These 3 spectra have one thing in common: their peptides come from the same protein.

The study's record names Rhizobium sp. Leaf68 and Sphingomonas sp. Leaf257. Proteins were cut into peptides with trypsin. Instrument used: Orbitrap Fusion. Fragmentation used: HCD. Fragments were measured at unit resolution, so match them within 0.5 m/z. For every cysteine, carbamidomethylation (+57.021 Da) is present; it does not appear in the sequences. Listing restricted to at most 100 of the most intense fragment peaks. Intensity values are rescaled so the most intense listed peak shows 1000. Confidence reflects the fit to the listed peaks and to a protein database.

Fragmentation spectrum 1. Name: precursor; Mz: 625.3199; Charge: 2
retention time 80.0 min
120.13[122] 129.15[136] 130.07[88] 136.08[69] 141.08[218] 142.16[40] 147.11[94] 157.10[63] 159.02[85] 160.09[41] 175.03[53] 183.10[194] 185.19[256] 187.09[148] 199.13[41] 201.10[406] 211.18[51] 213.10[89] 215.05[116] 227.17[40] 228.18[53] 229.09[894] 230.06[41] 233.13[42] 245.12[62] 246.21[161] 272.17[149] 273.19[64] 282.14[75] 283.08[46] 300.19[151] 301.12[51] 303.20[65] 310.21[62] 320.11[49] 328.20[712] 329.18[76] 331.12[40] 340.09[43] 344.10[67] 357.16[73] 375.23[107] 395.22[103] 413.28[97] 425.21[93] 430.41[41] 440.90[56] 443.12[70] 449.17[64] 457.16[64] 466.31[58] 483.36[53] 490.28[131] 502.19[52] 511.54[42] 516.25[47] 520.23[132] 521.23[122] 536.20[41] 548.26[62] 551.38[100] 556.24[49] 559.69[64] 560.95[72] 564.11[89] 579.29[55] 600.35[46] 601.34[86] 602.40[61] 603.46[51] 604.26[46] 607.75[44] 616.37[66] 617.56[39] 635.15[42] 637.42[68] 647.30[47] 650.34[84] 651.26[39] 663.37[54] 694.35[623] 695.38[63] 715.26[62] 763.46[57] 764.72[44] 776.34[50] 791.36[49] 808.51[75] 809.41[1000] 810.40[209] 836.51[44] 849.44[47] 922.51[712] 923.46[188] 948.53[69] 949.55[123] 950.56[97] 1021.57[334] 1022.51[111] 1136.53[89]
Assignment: IDVLDGFDEVK (confidence 99%)
Fragment matches: 147.11 [y1+ +K], 246.21 [y2+ +V], 375.23 [y3+ +E], 490.28 [y4+ +D], 637.42 [y5+ +F], 694.35 [y6+ +G], 809.41 [y7+ +D], 922.51 [y8+ +L], 1021.57 [y9+ +V], 1136.53 [y10+ +D], 229.09 [b2+ +ID], 328.20 [b3+ +V], 556.24 [b5+ +LD], 129.15 [y1-H2O+], 228.18 [y2-H2O+], 791.36 [y7-H2O+], 211.18 [b2-H2O+], 310.21 [b3-H2O+], 201.10 [a2+], 300.19 [a3+], 413.28 [a4+], 120.13 [immonium F], 695.38 [y6+ isotope], 810.40 [y7+ isotope], 923.46 [y8+ isotope], 1022.51 [y9+ isotope]

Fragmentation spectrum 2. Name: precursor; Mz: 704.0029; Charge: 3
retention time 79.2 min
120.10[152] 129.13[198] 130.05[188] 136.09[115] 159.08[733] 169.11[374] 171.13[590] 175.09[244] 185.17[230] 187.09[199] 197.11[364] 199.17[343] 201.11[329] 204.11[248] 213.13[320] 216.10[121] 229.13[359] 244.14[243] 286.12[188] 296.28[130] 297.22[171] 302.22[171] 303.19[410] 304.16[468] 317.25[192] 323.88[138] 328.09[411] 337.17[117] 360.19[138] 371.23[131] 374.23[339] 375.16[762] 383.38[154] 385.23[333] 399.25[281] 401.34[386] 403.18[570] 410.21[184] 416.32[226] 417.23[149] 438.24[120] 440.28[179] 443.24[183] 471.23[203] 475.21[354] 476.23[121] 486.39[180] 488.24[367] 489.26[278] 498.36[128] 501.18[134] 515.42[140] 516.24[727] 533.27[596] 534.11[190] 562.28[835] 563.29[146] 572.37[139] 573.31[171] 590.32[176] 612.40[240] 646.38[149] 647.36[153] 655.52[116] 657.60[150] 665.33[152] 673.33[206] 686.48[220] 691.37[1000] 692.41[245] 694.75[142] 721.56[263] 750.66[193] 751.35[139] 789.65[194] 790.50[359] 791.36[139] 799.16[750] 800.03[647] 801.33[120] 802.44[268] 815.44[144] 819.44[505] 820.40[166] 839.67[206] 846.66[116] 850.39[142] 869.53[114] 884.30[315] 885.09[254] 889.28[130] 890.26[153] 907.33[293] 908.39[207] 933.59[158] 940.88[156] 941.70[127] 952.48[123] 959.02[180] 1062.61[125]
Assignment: VVPVYETMEGWQESTAGAR (confidence 99%)
Fragment matches: 175.09 [y1+ +R], 303.19 [y3+ +GA], 374.23 [y4+ +A], 475.21 [y5+ +T], 562.28 [y6+ +S], 691.37 [y7+ +E], 819.44 [y8+ +Q], 199.17 [b2+ +VV], 296.28 [b3+ +P], 646.38 [b11++], 286.12 [y3-NH3+], 673.33 [y7-H2O+], 171.13 [a2+], 136.09 [immonium Y], 159.08 [immonium W], 476.23 [y5+ isotope], 563.29 [y6+ isotope], 692.41 [y7+ isotope], 820.40 [y8+ isotope]

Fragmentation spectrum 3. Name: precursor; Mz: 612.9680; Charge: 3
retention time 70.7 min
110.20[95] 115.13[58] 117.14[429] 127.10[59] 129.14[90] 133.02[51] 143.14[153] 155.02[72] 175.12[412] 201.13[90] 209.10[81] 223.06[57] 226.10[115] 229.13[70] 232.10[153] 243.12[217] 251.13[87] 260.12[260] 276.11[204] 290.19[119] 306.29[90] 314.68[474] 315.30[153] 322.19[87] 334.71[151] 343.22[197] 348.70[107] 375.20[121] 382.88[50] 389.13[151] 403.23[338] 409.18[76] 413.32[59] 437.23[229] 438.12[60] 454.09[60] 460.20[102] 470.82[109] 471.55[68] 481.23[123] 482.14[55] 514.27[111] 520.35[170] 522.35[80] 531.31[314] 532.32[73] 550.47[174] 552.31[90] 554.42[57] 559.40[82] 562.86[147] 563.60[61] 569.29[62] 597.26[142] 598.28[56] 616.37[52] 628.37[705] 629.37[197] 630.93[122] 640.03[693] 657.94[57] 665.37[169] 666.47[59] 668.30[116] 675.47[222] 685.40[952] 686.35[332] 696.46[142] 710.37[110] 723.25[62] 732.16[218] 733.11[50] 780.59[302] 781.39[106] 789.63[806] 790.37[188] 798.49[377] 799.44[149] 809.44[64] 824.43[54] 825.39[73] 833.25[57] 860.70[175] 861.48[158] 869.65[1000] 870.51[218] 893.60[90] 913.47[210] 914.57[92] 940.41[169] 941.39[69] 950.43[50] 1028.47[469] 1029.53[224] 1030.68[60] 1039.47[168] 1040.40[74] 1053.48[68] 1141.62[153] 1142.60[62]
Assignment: VCDLAHLDDLGPQLDR (confidence 99%)
Fragment matches: 175.12 [y1+ +R], 290.19 [y2+ +D], 403.23 [y3+ +L], 531.31 [y4+ +Q], 628.37 [y5+ +P], 314.68 [y5++], 685.40 [y6+ +G], 343.22 [y6++], 798.49 [y7+ +L], 913.47 [y8+ +D], 1028.47 [y9+ +D], 1141.62 [y10+ +L], 640.03 [y11++ +H], 675.47 [y12++ +A], 732.16 [y13++ +L], 789.63 [y14++ +D], 869.65 [y15++ +C], 260.12 [b2+ +VC], 375.20 [b3+ +D], 559.40 [b5+ +LA], 696.46 [b6+ +H], 348.70 [b6++], 809.44 [b7+ +L], 1039.47 [b9+ +DD], 520.35 [b9++], 514.27 [y4-NH3+], 630.93 [y11-H2O++], 232.10 [a2+], 460.20 [a4+], 668.30 [y6-NH3+ or a6+], 110.20 [immonium H], 532.32 [y4+ isotope], 629.37 [y5+ isotope], 686.35 [y6+ isotope], 799.44 [y7+ isotope], 914.57 [y8+ isotope], 1029.53 [y9+ isotope], 1040.40 [b9+ isotope], 1142.60 [y10+ isotope]

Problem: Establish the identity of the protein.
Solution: Adenylosuccinate synthetase (purA, A0ABU5LM32, Sphingomonas sanguinis).

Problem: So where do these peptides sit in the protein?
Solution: VCDLAHLDDLGPQLDR (148-163), IDVLDGFDEVK (331-341), VVPVYETMEGWQESTAGAR (366-384).

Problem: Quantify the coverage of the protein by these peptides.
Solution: Sequence coverage: 46/429 residues, 11%.